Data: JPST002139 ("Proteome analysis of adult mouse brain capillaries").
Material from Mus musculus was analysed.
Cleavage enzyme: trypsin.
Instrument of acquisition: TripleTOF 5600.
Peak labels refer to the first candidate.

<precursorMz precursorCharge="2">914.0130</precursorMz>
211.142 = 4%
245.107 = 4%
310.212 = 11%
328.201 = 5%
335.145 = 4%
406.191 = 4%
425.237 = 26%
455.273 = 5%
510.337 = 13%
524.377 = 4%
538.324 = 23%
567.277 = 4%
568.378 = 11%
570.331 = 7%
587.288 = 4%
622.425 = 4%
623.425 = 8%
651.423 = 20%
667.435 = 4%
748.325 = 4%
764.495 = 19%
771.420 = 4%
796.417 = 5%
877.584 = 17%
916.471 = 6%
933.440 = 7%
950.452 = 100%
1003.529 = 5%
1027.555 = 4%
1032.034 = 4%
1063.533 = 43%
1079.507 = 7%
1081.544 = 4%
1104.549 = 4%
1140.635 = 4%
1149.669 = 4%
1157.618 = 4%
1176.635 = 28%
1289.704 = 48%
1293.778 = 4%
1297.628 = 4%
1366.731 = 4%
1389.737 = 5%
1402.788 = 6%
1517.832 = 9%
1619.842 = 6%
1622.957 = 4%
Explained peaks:
335.145	y2
406.191	y3
950.452	y8
1063.533	y9
1176.635	y10
1289.704	y11
1402.788	y12
1517.832	y13
211.142	b2
310.212	b3
425.237	b4
538.324	b5
764.495	b7
877.584	b8
1293.778	b12
933.440	y8-NH3
Candidate: PLVDILILPGYVQAC[Carbamidomethyl]R - 90%
Modified residues: carbamidomethylation on C15
Elemental formula: C84H139N21O22S
Mass error: -0.5 ppm
Intensity explained: 66%
Observed mass: 1826.011 Da